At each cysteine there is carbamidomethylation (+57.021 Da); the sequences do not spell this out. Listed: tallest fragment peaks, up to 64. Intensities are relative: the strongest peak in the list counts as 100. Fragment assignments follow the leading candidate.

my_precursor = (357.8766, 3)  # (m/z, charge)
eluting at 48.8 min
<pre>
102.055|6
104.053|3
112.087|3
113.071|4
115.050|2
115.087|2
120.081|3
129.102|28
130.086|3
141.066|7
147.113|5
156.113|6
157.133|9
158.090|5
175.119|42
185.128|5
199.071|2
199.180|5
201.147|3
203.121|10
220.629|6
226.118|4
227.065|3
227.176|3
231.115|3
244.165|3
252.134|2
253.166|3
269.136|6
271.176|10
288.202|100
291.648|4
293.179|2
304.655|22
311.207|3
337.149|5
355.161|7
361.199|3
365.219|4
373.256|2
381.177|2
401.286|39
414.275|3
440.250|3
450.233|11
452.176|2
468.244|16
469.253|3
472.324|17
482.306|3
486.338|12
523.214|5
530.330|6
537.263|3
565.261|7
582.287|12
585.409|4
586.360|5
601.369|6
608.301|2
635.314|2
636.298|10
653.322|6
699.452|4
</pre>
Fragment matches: 175.119 y1, 288.202 y2, 401.286 y3, 201.147 y3++, 472.324 y4, 586.360 y5, 699.452 y6, 414.275 y7++, 158.090 y1-NH3, 271.176 y2-NH3, 227.065 b2-H2O, 355.161 b3-H2O, 468.244 b4-H2O, 582.287 b5-H2O, 291.648 b5-H2O++, 653.322 b6-H2O, 440.250 b8-H2O++, 102.055 a1, 157.133 internal AL-CO, 185.128 internal AL, 199.180 internal LI-CO, 227.176 internal LI, 112.087 Imm-R-NH3
Peptide candidates: {"EDKLNALIR": 0.99}
Elemental formula: C46H82N14O15; Precursor mass error: -0.4 ppm; Backbone bonds with an ion: 7 of 8; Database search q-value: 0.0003; Measured neutral mass: 1070.608 Da; Residues the ladder does not order: E1-D2

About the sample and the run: The sample material stems from Marchantia polymorpha. Sample conditions: run type: fraction series; material: thallus with rhizoids; pooled conditions: Tak-1, Tak-2, Mpfer-1, Mpmri-1; extract: strong cation exchange fractionation; fraction: SCX fraction 8. The digestion used trypsin. The instrument was Q Exactive Plus, and the fragmentation method was HCD.